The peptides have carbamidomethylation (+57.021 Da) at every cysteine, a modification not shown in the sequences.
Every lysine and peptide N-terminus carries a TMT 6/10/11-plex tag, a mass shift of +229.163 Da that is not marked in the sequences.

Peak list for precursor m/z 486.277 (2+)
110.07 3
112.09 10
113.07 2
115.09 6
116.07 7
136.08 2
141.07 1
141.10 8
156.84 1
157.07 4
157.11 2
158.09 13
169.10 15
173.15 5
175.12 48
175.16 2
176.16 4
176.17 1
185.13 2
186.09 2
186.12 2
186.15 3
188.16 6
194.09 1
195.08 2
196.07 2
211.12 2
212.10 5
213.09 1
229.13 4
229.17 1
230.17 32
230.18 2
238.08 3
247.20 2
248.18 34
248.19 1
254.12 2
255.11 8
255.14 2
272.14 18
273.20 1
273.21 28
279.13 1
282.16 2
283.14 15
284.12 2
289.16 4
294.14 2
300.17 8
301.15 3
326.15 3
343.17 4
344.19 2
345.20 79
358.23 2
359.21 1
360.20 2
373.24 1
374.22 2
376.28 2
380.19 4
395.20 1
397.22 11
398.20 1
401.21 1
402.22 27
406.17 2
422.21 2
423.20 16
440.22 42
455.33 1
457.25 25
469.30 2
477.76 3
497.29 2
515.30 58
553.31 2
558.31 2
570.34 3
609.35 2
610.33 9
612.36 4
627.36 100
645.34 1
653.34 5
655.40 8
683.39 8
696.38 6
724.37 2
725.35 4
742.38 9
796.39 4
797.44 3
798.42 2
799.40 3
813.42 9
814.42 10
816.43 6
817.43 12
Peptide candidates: {"DGLQGPR": 0.60}
Peak annotations:
ion	m/z
immonium R-NH3	112.09
y1-H2O	157.11
y1-NH3	158.09
y1	175.12
internal QG	186.09
y4²⁺	229.13
tag ion	230.17
y2-NH3	255.14
internal QGP	283.14
b1	345.20
a2	374.22
b2	402.22
y4-NH3	440.22
y4	457.25
parent-NH3²⁺	477.76
b3-H2O	497.29
b3	515.30
y5-NH3	553.31
y5	570.34
y6-NH3	610.33
y6	627.36
b6	797.44

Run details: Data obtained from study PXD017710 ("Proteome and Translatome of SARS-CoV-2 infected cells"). The sample was sourced from Homo sapiens. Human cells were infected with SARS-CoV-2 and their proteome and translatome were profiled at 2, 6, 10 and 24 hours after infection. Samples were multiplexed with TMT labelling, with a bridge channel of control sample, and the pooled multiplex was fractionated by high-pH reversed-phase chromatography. Proteins were subjected to digestion with trypsin. Note that the data were acquired on Q Exactive HF with HCD fragmentation.